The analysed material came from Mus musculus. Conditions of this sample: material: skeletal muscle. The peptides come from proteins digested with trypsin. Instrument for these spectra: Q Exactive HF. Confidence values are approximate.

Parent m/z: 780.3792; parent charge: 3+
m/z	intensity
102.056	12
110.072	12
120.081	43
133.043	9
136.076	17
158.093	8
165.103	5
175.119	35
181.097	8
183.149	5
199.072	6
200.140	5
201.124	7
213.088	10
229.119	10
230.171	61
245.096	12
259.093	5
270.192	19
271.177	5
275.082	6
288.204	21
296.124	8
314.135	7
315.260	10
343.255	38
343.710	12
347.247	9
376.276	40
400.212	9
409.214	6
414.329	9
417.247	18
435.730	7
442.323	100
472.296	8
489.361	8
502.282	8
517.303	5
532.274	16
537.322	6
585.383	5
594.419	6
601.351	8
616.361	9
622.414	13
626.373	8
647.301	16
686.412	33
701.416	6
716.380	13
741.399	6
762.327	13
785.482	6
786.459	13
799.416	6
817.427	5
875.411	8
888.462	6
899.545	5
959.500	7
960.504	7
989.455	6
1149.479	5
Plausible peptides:
#1 [TMT6plex]-LVPM[Oxidation]VEEFC[Carbamidomethyl]NLDDDELR	almost certain
Modifications: a TMT 6/10/11-plex tag on the N-terminus, oxidation on M4 and carbamidomethylation on C9
Chemical formula: C97[13C]4H160N23[15N]O35S2
Calculated mass: 2338.1024 Da
Precursor mass error: +5.7 ppm
Matched intensity: 64%
Backbone bonds with an ion: 13 of 16
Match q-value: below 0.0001
Protein's organism: Mus musculus
Observed mass: 2338.116 Da
Assignments: 175.119 y1, 288.204 y2, 417.247 y3, 532.274 y4, 647.301 y5, 762.327 y6, 875.411 y7, 989.455 y8, 1149.479 y9, 343.255 b1, 442.323 b2, 686.412 b4, 785.482 b5, 158.093 y1-17, 270.192 y2-18, 271.177 y2-17, 622.414 b4-64, 315.260 a1, 414.329 a2, 201.124 internal VE-28, 229.119 internal VE, 245.096 internal PM[Oxidation], 259.093 internal EE, 275.082 internal C[Carbamidomethyl]N, 102.056 immonium E, 120.081 immonium F, 133.043 immonium C(cam), 230.171 intact tag